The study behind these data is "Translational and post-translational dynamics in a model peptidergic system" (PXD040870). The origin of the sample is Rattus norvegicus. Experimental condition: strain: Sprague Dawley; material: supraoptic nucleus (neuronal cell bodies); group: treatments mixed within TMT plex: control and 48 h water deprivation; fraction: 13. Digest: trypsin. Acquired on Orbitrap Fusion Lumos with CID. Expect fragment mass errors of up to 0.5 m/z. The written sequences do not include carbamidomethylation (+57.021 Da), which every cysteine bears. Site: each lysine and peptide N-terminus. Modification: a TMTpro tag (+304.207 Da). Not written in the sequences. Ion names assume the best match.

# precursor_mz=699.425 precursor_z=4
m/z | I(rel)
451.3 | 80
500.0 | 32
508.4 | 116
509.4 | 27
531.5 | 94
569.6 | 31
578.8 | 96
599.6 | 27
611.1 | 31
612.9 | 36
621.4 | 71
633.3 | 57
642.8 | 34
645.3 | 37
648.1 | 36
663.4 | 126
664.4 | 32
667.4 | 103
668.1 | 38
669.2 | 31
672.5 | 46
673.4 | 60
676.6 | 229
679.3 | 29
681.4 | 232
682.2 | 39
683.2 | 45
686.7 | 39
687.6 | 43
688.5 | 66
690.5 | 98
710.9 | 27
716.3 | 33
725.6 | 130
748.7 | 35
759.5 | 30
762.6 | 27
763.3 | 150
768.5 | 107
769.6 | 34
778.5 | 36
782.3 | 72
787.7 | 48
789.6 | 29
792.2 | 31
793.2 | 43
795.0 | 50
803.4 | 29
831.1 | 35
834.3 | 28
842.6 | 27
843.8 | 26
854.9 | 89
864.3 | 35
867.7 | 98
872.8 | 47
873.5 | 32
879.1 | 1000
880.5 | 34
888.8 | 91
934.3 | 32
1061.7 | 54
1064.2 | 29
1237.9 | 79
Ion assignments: 451.3 [y1 +K]; 508.4 [y2 +G]; 621.4 [y3 +L]; 768.5 [y4 +F]; 531.5 [y7^2+ +PPV]; 673.4 [b3 +DRP]; 578.8 [b10^3+]; 676.6 [b13^3+ +PPV]; 725.6 [b14^3+ +F]; 763.3 [b15^3+ +L]; 803.4 [b4-17]; 867.7 [y5 or b10^2+]; 509.4 [y2 M+1]; 769.6 [y4 M+1]
What it could be:
  DRPFPTPVSKPPVFLGK [99%]
Modifications: only the fixed ones | Molecular formula: C114[13C]21H215N25[15N]6O31 | Backbone bonds with an ion: 6 of 16 | Protein match: Dihydrolipoamide acetyltransferase component of pyruvate dehydrogenase complex (Dbt, F7EMY8) | Location: 234-250 | Protein's organism: Rattus norvegicus | Order taken from the database: D1-P3, F4-K10, P11-V13